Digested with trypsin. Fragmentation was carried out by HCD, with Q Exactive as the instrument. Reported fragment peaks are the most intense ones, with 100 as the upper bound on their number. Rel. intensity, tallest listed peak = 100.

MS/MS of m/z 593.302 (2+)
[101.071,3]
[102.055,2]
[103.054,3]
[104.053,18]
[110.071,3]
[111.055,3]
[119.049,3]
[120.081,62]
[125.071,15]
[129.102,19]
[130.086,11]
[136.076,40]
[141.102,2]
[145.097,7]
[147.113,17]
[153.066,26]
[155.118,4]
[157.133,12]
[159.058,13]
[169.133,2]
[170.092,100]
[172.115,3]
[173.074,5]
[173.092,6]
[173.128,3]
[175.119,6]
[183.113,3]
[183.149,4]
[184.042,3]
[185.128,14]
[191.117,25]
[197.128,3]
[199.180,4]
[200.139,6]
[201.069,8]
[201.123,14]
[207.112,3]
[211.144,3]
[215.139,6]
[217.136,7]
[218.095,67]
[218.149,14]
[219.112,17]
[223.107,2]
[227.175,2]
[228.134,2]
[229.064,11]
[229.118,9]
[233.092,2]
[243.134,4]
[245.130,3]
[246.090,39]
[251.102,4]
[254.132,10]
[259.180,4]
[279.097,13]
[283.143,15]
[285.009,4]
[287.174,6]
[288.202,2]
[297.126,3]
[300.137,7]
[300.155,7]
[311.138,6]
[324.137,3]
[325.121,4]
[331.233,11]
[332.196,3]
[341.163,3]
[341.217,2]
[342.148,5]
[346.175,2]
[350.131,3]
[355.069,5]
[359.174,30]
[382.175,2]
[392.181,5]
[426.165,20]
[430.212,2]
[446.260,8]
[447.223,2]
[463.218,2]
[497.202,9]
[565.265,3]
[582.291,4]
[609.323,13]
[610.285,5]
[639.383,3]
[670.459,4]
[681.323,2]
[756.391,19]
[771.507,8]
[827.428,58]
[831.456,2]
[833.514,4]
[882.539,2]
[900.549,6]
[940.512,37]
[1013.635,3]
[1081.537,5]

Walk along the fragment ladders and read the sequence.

Precursor (2+) at m/z 593.302: neutral mass 1184.589 Da.

y-ion ladder, read starting at the C-terminus, from H2O plus a proton (19.018):
y1 147.113: +128.095 = K
y2 218.149: +71.036 = A
y3 331.233: +113.084 = L/I
y4 446.260: +115.027 = D
y5 609.323: +163.063 = Y
y6 756.391: +147.068 = F
y7 827.428: +71.037 = A
y8 940.512: +113.084 = L/I
From the last y ion to the whole peptide (MH+): 245.08 = tentatively M + N, order unknown

b ladder from the N-terminus, baseline proton = 1.007:
b2 246.090: +245.083 = tentatively M + N, order unknown
b3 359.174: +113.084 = L/I
b4 430.212: +71.038 = A

Together the steps give {245.083}LAFYDLAK, with each open stretch written as its mass. L is written for L/I.

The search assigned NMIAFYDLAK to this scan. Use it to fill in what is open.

The gap of 245.083 is NM, calculated 245.083.
Calculated mass 1184.590 Da; observed 1184.589 Da.

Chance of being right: 99%
Peak labels:
- 104.053: imm M
- 120.081: imm F
- 129.102: y1-H2O
- 130.086: y1-NH3
- 136.076: imm Y
- 147.113: y1
- 157.133: IA-CO internal
- 185.128: IA internal
- 191.117: AF-CO internal
- 200.139: y2-H2O
- 201.123: y2-NH3
- 217.136: MI-CO internal
- 218.095: a2
- 218.149: y2
- 219.112: AF internal
- 229.064: b2-NH3
- 229.118: DL internal
- 245.130: MI internal
- 246.090: b2
- 251.102: YD-CO internal
- 279.097: YD internal
- 283.143: FY-CO internal
- 300.155: DLA internal
- 311.138: FY internal
- 331.233: y3
- 332.196: IAF internal
- 341.163: b3-H2O
- 342.148: b3-NH3
- 359.174: b3
- 382.175: AFY internal
- 392.181: YDL internal
- 426.165: FYD internal
- 430.212: b4
- 446.260: y4
- 463.218: YDLA internal
- 497.202: AFYD internal
- 609.323: y5
- 756.391: y6
- 827.428: y7
- 940.512: y8